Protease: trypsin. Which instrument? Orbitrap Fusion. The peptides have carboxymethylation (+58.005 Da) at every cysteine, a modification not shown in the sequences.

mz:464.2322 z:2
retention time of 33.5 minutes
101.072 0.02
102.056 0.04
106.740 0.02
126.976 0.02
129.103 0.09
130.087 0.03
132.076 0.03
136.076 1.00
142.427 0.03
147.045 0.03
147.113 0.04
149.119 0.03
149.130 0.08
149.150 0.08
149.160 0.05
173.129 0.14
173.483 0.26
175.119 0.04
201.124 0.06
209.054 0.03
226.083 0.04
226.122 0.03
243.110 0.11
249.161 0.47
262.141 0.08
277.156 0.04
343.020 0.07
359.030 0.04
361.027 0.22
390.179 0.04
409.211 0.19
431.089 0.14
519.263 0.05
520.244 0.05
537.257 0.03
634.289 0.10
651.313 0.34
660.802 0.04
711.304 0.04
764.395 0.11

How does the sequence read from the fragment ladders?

Given a precursor m/z of 464.2322 and a charge of 2+, the neutral mass equals 926.450 Da.

y-ion ladder, read starting at the C-terminus, from H2O plus a proton (19.018):
y1 147.113: +128.095 = K
y2 262.141: +115.028 = D
y3 409.211: +147.070 = F
y5 651.313: +242.102 = a gap that may be N + Q (this step gives no order)
y6 764.395: +113.082 = L/I
Taking the last y ion from MH+ leaves 163.06 = Y

Starting from a proton (1.007), the b series reads from the N-terminus:
b2 277.156: +276.149 = a gap that may be L/I + Y (this step gives no order)
b4 519.263: +242.107 = a gap that may be E + L/I, or N + Q (this step gives no order)
Remainder from the last b ion to MH+ minus water: 390.18 = unidentified residues

Result: YL{242.107}FDK, incomplete where a mass is shown. Each L may be isoleucine.

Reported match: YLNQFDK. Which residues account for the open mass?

NQ weighs 242.102, for the gap of 242.107.
Total: 926.450 Da calculated, 926.450 Da from the precursor.

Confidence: firm, 99%
Labelled peaks: 101.072 (Q immonium), 129.103 (y1-H2O+), 130.087 (y1-NH3+), 136.076 (Y immonium), 147.113 (y1+), 243.110 (int. NQ), 249.161 (a2+), 262.141 (y2+), 277.156 (b2+), 390.179 (int. NQF), 409.211 (y3+), 519.263 (b4+), 520.244 (y4-NH3+), 634.289 (y5-NH3+), 651.313 (y5+), 764.395 (y6+)